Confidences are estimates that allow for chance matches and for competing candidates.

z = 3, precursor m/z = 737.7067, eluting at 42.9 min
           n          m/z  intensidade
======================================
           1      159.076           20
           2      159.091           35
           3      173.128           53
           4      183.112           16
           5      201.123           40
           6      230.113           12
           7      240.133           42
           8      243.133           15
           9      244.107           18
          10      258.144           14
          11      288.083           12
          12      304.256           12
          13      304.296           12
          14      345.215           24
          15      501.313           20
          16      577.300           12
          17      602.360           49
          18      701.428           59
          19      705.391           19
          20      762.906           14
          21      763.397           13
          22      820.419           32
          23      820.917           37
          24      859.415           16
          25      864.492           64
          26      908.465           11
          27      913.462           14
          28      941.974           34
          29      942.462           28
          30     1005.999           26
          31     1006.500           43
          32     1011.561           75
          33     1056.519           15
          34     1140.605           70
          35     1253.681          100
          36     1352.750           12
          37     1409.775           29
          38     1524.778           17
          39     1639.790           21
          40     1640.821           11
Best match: VTGAGWDN(+0.98)GVLEFYVTRPTK 99%
PTMs: deamidation on N8 | Chemical formula: C101H151N25O31 | Matched intensity: 87% | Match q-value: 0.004 | Protein: MIC2-associated protein M2AP (TGGT1_214940, A0A125YM06) | Taxon: Toxoplasma gondii | Precursor neutral mass: 2210.098 Da | Order not fixed by the main ion series: P18-K20
Peaks accounted for: 345.22: y(3) +PTK | 501.31: y(4) +R | 602.36: y(5) +T | 701.43: y(6) +V | 864.49: y(7) +Y | 1011.56: y(8) +F | 1140.61: y(9) +E | 1253.68: y(10) +L | 1352.75: y(11) +V | 1409.78: y(12) +G | 705.39: y(12)++ | 762.91: y(13)++ +N(+0.98) | 820.42: y(14)++ +D | 913.46: y(15)++ +W | 941.97: y(16)++ +G | 1006.00: y(18)++ +GA | 1056.52: y(19)++ +T | 201.12: b(2) +VT | 258.14: b(3) +G | 183.11: b(2)-H2O | 240.13: b(3)-H2O | 173.13: a(2) | 159.08: int TG | 230.11: int TGA | 243.13: int LE | 244.11: int GW | 288.08: int DN(+0.98)G | 159.09: W immonium | 820.92: y(14)++ isotope | 1006.50: y(18)++ isotope

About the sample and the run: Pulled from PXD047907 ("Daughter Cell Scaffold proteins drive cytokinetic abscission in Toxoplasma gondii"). This sample is of Toxoplasma gondii GT1 origin. Sample conditions: material: tachyzoites. Proteins were cut into peptides with trypsin. The data come from Q Exactive.